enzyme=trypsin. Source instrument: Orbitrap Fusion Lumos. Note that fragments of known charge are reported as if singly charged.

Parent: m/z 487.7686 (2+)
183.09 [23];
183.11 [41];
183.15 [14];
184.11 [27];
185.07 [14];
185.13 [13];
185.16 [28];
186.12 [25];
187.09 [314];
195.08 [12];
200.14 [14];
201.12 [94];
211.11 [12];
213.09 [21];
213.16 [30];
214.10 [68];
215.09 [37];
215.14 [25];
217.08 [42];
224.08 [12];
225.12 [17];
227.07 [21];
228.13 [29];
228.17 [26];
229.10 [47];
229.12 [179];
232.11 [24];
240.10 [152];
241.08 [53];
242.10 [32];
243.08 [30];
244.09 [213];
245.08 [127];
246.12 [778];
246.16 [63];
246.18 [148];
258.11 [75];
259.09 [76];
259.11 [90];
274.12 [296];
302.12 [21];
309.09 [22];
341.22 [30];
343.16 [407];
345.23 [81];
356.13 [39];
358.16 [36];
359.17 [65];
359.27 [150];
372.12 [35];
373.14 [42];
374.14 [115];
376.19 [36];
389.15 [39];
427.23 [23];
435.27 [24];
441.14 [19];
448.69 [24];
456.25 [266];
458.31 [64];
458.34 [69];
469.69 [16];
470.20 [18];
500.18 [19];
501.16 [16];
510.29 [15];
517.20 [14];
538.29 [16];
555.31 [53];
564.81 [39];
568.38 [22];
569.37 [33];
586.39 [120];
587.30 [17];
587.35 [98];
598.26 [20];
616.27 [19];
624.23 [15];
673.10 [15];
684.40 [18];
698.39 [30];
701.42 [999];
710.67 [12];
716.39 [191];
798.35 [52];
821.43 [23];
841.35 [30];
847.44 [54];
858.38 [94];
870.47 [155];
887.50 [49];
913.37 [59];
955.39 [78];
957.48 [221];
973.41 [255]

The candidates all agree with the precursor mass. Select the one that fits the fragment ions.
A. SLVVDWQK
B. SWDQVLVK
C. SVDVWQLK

Answer: B
Looking at matched b and y ions, we get 2 for A, 10 for B and 2 for C.

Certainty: almost certain
Ions assigned: 228.17 y2-18, 246.12 a2, 246.18 y2, 274.12 b2, 341.22 internal QVL, 343.16 internal DQV, 359.27 y3, 389.15 b3, 456.25 internal DQVL, 458.34 y4, 500.18 b4-17, 517.20 b4, 569.37 y5-17, 586.39 y5, 598.26 b5-18, 616.27 b5, 684.40 y6-17, 701.42 y6, 870.47 y7-17, 887.50 y7